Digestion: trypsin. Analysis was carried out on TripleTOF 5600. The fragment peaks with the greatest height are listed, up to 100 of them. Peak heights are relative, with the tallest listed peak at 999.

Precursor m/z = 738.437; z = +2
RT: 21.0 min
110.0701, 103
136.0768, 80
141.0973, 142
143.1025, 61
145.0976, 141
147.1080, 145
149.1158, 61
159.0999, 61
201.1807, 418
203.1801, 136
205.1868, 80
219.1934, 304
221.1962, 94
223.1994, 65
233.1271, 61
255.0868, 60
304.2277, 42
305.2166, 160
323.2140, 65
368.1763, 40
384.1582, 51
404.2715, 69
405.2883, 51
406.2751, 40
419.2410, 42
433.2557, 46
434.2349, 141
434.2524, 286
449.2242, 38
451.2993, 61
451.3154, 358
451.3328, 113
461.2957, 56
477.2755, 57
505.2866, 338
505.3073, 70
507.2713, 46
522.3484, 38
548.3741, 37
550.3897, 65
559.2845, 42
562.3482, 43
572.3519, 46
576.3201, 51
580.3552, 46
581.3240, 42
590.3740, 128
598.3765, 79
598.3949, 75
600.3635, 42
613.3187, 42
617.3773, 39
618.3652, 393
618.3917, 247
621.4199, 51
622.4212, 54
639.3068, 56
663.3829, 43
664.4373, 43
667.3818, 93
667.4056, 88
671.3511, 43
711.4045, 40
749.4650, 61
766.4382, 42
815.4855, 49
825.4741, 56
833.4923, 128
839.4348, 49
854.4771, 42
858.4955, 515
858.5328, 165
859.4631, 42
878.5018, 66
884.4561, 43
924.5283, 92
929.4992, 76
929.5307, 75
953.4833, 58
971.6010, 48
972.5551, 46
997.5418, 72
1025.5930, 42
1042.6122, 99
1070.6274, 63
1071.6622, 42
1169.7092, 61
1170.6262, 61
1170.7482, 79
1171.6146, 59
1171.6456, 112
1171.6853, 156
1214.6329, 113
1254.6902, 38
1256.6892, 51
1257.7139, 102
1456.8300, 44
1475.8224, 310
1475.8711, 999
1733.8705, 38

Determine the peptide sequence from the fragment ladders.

Precursor m/z = 738.437, charge = 2+, neutral mass = 1474.859 Da.

y ladder, starting at 19.018 for water plus a proton, read from the C-terminus:
y1 451.3154: +432.2976 = K(+304.21)
y2 598.3949: +147.0795 = F
y4 858.4955: +260.1006 = maybe E + M, or L/I + M(+15.99), or P + Y; order not shown
y6 1042.6122: +184.1167 = maybe A + L/I; order not shown
MH+ minus the last y ion: 433.25 = E with the terminal +304.21

From a start of one proton (1.007), the b ions read from the N-terminal end:
b1 434.2524: +433.2451 = E with the terminal +304.21
b2 505.2866: +71.0342 = A
b3 618.3652: +113.0786 = L/I

Reading, N- to C-terminus: [+304.2054]-EAL<gap 260.1006>FK[+304.2054] (unresolved stretches are given as masses). Leu and Ile weigh the same, so both are written L.

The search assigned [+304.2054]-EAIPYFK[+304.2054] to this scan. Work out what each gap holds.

260.1006 = PY (calculated 260.116)
Peptide mass: 1474.865 Da (calculated).

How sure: 90%
Matched peaks: {"136.08": "immonium Y", "434.25": "b_1", "451.32": "y_1", "505.29": "b_2", "590.37": "a_3", "598.39": "y_2", "600.36": "b_3-H2O", "618.37": "b_3", "858.50": "y_4", "878.50": "b_5", "971.60": "y_5", "1025.59": "y_6-NH3", "1042.61": "y_6", "1475.87": "prec"}